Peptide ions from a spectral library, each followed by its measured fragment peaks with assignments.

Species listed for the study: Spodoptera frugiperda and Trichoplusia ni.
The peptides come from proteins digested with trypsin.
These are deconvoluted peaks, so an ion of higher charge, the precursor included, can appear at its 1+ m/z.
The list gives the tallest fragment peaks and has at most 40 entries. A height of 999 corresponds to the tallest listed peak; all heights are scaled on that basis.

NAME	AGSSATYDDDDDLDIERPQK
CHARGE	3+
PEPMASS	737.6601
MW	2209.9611
| m/z | RA | label |
| ---: | ---: | ---: |
| 110.072 | 359 |  |
| 120.081 | 474 |  |
| 129.066 | 655 | b2 |
| 129.102 | 427 | y1-H2O |
| 130.086 | 268 | y1-NH3 |
| 136.076 | 788 | imm. Y |
| 147.113 | 454 | y1 |
| 157.061 | 311 |  |
| 175.119 | 276 |  |
| 198.087 | 313 | b3-H2O |
| 201.123 | 198 |  |
| 216.098 | 349 | b3 |
| 226.118 | 240 | internal-PQ |
| 228.098 | 271 |  |
| 231.061 | 215 | internal-DD |
| 237.123 | 750 |  |
| 240.098 | 349 |  |
| 262.139 | 266 |  |
| 267.109 | 280 |  |
| 285.119 | 287 | b4-H2O |
| 346.097 | 286 |  |
| 364.171 | 200 |  |
| 368.157 | 484 |  |
| 372.224 | 411 | y3 |
| 528.327 | 483 | y4 |
| 657.368 | 614 | y5 |
| 748.360 | 218 |  |
| 749.360 | 270 |  |
| 770.453 | 804 | y6 |
| 876.481 | 273 |  |
| 885.478 | 999 | y7 |
| 975.556 | 196 |  |
| 998.572 | 496 | y8 |
| 1228.616 | 425 | y10 |
| 1343.644 | 440 | y11 |
| 1360.672 | 193 |  |
| 1458.672 | 552 | y12 |
| 1573.697 | 931 | y13 |
| 1736.753 | 503 | y14 |
| 1837.813 | 422 | y15 |
$$$$
Match confidence: firm, 99%

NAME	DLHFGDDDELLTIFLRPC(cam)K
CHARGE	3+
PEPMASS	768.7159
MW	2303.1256
| m/z | RA | label |
| ---: | ---: | ---: |
| 110.071 | 480 | imm. H |
| 120.081 | 309 | imm. F |
| 129.102 | 84 | y1-H2O |
| 136.076 | 117 |  |
| 147.113 | 102 | y1 |
| 175.119 | 223 |  |
| 183.055 | 162 |  |
| 187.144 | 222 | internal-LT-CO |
| 201.123 | 114 | a2 |
| 215.139 | 150 | internal-LT |
| 286.103 | 129 |  |
| 326.233 | 165 |  |
| 343.124 | 438 |  |
| 348.165 | 124 | b3-H2O |
| 357.166 | 480 |  |
| 366.177 | 452 | b3 |
| 368.200 | 372 |  |
| 386.214 | 152 |  |
| 387.214 | 221 |  |
| 404.196 | 222 | y3 |
| 456.208 | 154 |  |
| 513.245 | 93 | b4 |
| 560.297 | 144 | y4 |
| 608.296 | 192 |  |
| 673.381 | 256 | y5 |
| 692.353 | 148 |  |
| 721.376 | 327 |  |
| 805.436 | 86 |  |
| 816.279 | 104 |  |
| 820.448 | 999 | y6 |
| 891.483 | 162 |  |
| 906.493 | 181 |  |
| 915.347 | 235 | b8 |
| 929.359 | 138 |  |
| 933.532 | 570 | y7 |
| 1034.580 | 953 | y8 |
| 1044.387 | 769 | b9 |
| 1147.666 | 306 | y9 |
| 1157.471 | 432 | b10 |
| 1176.578 | 279 |  |
$$$$
Match confidence: firm, 99%